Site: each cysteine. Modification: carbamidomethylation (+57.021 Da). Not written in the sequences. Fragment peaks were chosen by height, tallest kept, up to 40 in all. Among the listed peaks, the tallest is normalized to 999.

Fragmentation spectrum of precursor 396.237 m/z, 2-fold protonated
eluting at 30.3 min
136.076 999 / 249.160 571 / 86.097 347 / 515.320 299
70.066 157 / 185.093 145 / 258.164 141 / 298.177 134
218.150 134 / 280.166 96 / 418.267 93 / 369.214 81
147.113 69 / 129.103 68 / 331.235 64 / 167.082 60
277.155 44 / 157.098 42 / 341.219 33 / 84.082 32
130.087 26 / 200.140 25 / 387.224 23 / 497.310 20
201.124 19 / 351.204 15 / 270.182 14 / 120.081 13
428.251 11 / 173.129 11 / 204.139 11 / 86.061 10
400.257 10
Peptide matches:
1. YLPSIAK 99%
Source protein: Obg-like ATPase 1 (FUG_LOCUS452761, A0A2H3GIU2)
Location: 244-250
Organism: Gibberella zeae
Neutral mass: 790.459 Da
Identified fragments:
imm. P 70.07
imm. K-NH3 84.08
imm. L/I 86.10
y1-H2O 129.10
y1-NH3 130.09
imm. Y 136.08
y1 147.11
int. PS-CO 157.10
int. PS-H2O 167.08
int. PS 185.09
y2-H2O 200.14
y2-NH3 201.12
y2 218.15
a2 249.16
y5^2+ 258.16
b2 277.16
int. LPS-H2O 280.17
int. LPS 298.18
y3 331.24
int. PSIA 369.21
y4-H2O 400.26
y4 418.27
y5-H2O 497.31
y5 515.32

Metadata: The sample was sourced from Fusarium graminearum. Stress granule-enriched fraction separated by SDS-PAGE; bands excised and trypsin digested; EASY-nLC-1000 with PepMap C18, 90 min gradient; Q Exactive, positive mode, data-dependent top-10 HCD. Sample details: extract: stress granule-enriched fraction. Proteins were proteolysed with trypsin. Spectra were acquired on Q Exactive.